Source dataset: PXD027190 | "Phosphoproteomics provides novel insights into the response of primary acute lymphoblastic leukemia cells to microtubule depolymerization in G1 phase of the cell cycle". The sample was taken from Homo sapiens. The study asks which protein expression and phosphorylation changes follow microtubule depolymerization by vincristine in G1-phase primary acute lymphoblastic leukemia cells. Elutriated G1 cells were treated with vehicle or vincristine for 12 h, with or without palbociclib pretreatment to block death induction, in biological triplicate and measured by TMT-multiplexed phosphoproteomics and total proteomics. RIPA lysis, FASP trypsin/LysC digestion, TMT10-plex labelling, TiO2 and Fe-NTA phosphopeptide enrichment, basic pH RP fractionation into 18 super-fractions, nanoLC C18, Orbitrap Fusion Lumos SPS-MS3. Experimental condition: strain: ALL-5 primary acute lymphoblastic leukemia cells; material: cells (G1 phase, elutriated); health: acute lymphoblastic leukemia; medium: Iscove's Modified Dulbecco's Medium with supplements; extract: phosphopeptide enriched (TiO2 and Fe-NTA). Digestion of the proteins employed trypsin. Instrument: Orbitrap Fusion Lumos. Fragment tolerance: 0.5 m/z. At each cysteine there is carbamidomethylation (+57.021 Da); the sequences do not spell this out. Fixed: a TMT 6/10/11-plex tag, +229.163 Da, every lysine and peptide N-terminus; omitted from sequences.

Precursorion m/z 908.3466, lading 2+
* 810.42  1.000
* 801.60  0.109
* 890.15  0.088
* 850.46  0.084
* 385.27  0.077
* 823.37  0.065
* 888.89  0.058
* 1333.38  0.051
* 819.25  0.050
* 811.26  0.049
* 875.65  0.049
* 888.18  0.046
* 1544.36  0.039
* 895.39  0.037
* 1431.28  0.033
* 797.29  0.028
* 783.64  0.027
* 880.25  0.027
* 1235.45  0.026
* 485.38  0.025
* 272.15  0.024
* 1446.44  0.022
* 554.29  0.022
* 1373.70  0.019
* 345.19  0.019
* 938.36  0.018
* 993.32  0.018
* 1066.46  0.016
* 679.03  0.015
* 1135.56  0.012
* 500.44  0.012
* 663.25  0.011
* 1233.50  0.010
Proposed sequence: DAS[Phospho]S[Phospho]QDCYDIPR (almost certain, 99%)
Formula: C65[13C]4H109N18[15N]O32P2S; Error: -0.0 ppm; Intensity explained: 25%; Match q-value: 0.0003; Order taken from the database: A2-S4, Y8-D9, P11-R12
Fragment annotation: 272.15 is y2; 345.19 is b1; 385.27 is y3; 485.38 is b3-H3PO4; 663.25 is y5; 823.37 is y6; 850.46 is a5; 895.39 is b6-H3PO4; 938.36 is y7; 993.32 is b6; 1066.46 is y8; 1135.56 is y9-H3PO4; 1333.38 is b9-H3PO4; 1431.28 is b9; 1446.44 is b10-H3PO4; 1544.36 is b10